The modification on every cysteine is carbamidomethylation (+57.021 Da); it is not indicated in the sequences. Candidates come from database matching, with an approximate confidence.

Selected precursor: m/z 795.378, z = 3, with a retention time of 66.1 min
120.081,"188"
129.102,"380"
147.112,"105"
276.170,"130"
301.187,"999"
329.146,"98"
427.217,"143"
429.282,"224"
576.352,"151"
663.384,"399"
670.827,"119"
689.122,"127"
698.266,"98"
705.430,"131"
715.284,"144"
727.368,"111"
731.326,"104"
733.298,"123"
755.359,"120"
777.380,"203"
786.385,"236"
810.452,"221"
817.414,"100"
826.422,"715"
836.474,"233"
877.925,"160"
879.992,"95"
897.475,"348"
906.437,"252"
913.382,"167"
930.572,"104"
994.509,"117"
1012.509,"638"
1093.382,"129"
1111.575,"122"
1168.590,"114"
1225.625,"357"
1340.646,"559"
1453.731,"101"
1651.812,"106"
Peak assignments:
147.112: y1
301.187: y3
429.282: y4
576.352: y5
663.384: y6
810.452: y7
897.475: y8
1012.509: y9
1111.575: y10
1168.590: y11
1225.625: y12
1340.646: y13
670.827: y13(2+)
1453.731: y14
727.368: y14(2+)
1651.812: y16
826.422: y16(2+)
906.437: y17(2+)
733.298: b7
129.102: y1-18
994.509: y9-18
817.414: y16-18(2+)
715.284: b7-18
913.382: b9-18
276.170: internal FK
329.146: internal DGGV
427.217: internal PTID
120.081: imm(F)
Best hit: TGTANQCPTIDGGVDSFSFKPGK
How sure: 99%
Modified residues: only the fixed ones | Molecular formula: C102H158N28O36S | Theoretical neutral mass: 2383.1114 Da | Matched intensity: 81% | Bond coverage: 15 of 22 | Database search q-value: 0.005 | Termini: one end was not made by the enzyme

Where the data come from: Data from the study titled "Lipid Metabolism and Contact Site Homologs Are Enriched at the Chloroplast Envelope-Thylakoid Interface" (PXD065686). The sample was sourced from Lathyrus oleraceus. The sample: material: chloroplast membrane fraction; extract: sucrose gradient membrane fraction, in-gel tryptic digest. The protease used was trypsin. The mass spectrometer used for acquisition was Orbitrap Eclipse.